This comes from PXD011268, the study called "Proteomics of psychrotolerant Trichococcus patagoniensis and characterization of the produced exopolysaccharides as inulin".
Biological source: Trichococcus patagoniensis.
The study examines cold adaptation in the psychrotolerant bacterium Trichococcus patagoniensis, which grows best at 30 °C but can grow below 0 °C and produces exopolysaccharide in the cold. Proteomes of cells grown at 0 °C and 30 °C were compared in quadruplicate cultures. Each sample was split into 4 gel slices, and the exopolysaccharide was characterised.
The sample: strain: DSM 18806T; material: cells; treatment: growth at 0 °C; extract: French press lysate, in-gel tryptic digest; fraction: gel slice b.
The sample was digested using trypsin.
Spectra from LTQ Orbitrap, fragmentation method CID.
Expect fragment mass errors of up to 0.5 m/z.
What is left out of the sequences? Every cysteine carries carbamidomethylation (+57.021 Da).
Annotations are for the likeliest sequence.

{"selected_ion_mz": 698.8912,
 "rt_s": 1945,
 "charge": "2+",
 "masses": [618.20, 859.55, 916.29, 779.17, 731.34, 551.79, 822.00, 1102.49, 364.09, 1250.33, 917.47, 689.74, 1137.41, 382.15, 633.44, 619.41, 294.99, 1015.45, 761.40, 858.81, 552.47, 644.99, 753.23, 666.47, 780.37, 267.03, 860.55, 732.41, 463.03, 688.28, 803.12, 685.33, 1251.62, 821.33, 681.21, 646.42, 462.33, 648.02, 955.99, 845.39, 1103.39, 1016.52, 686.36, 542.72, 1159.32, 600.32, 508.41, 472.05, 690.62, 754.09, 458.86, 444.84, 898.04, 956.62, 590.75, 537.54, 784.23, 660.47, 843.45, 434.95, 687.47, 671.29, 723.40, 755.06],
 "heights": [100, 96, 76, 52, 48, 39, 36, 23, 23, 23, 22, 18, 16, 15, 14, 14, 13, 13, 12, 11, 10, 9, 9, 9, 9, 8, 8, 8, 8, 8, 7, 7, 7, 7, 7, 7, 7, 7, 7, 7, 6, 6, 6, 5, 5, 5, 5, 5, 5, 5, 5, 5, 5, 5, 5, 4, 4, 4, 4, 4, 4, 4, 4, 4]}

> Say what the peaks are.
618.20 = y6, 731.34 = y7, 859.55 = y8, 916.29 = y9, 1015.45 = y10, 508.41 = y10^2, 1102.49 = y11, 551.79 = y11^2, 633.44 = y12^2, 294.99 = b2, 382.15 = b3, 779.17 = b7, 1137.41 = b11, 1250.33 = b12, 364.09 = b3-H2O, 463.03 = b4-H2O, 648.02 = b6-H2O, 761.40 = b7-H2O, 267.03 = a2, 689.74 = prec-H2O^2, 732.41 = y7 M+1, 860.55 = y8 M+1, 917.47 = y9 M+1, 1016.52 = y10 M+1, 1103.39 = y11 M+1

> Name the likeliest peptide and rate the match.
MYSVGKIPGGFIK (0.99)